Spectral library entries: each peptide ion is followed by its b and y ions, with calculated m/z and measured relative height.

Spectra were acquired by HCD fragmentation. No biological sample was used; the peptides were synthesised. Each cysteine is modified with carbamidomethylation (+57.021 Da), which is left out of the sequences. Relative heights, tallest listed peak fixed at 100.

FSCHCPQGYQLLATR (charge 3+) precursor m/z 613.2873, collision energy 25
175.119  5 <y1>;
230.648  3 <y4(2+)>;
235.108  7 <b2>;
276.167  9 <y2>;
287.190  5 <y5(2+)>;
346.618  1 <b5(2+)>;
347.204  50 <y3>;
351.219  9 <y6(2+)>;
395.138  2 <b3>;
395.144  2 <b6(2+)>;
432.751  7 <y7(2+)>;
459.173  20 <b7(2+)>;
460.288  87 <y4>;
487.684  17 <b8(2+)>;
532.197  3 <b4>;
569.216  27 <b9(2+)>;
573.372  100 <y5>;
573.817  13 <y10(2+)>;
633.245  53 <b10(2+)>;
653.832  6 <y11(2+)>;
689.787  29 <b11(2+)>;
692.228  18 <b5>;
701.430  77 <y6>;
722.362  5 <y12(2+)>;
746.329  4 <b12(2+)>;
781.848  1 <b13(2+)>;
789.281  2 <b6>;
802.377  13 <y13(2+)>;
845.893  16 <y14(2+)>;
864.494  15 <y7>;
917.339  16 <b7>;
921.515  39 <y8>;
974.361  18 <b8>;
1049.574  2 <y9>;
1137.424  13 <b9>;
1146.627  3 <y10>;
1265.483  5 <b10>;
1306.657  1 <y11>;
1378.567  1 <b11>

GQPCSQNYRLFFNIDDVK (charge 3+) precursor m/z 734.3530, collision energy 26
147.113  2 <y1>;
186.087  29 <b2>;
246.181  9 <y2>;
283.140  1 <b3>;
361.208  2 <y3>;
443.171  1 <b4>;
476.235  1 <y4>;
589.319  1 <y5>;
633.846  1 <y10(2+)>;
676.314  1 <b11(2+)>;
703.362  1 <y6>;
715.377  1 <y11(2+)>;
772.399  1 <y12(2+)>;
836.428  1 <y13(2+)>;
850.430  2 <y7>;
863.412  1 <b14(2+)>;
879.944  9 <y14(2+)>;
959.959  6 <y15(2+)>;
997.499  1 <y8>;
1008.486  100 <y16(2+)>;
1110.583  1 <y9>

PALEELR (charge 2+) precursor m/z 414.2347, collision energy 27
169.097  52 <b2>;
175.119  8 <y1>;
282.181  8 <b3>;
288.203  23 <y2>;
330.190  1 <y5(2+)>;
365.708  1 <y6(2+)>;
411.224  3 <b4>;
417.246  13 <y3>;
540.266  3 <b5>;
546.288  35 <y4>;
653.350  1 <b6>;
659.372  100 <y5>;
730.409  99 <y6>

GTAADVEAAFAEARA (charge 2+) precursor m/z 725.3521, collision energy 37
159.076  15 <b2>;
230.114  19 <b3>;
246.156  16 <y2>;
301.151  14 <b4>;
317.193  59 <y3>;
368.193  1 <y7(2+)>;
416.178  15 <b5>;
446.236  19 <y4>;
515.246  5 <b6>;
517.273  28 <y5>;
644.289  2 <b7>;
664.341  53 <y6>;
715.326  1 <b8>;
735.378  61 <y7>;
786.363  1 <b9>;
806.416  81 <y8>;
935.458  100 <y9>;
1034.526  46 <y10>;
1133.511  1 <b12>;
1149.553  46 <y11>;
1220.591  17 <y12>;
1291.628  5 <y13>